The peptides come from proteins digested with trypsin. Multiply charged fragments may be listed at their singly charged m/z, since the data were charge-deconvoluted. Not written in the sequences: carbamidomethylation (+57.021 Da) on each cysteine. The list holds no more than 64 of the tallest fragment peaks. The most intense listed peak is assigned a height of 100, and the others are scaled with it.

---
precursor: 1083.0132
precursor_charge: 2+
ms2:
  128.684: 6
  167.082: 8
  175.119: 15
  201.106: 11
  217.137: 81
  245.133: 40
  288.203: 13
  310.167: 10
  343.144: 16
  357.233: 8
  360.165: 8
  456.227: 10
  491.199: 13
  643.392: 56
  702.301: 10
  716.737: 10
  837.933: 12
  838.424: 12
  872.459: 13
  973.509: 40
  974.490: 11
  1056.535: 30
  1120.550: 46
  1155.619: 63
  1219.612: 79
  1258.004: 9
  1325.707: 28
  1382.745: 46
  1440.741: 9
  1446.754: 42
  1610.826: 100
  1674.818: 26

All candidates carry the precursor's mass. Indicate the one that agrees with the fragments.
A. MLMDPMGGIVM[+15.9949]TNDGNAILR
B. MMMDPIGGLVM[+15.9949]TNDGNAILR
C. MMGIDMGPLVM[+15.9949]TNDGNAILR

A, that is, MLMDPMGGIVM[+15.9949]TNDGNAILR.

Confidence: 0.99
Assignments: y1 at 175.119, y2 at 288.203, y6 at 643.392, y8 at 872.459, y9 at 973.509, y10 at 1120.550, y11 at 1219.612, y14 at 1446.754, y16 at 1674.818, y16 2+ at 837.933, b2 at 245.133, b4 at 491.199, y11-CH4SO at 1155.619, y14-CH4SO at 1382.745, y16-CH4SO at 1610.826, a2 at 217.137, int. PMGG at 343.144, int. PMGGI at 456.227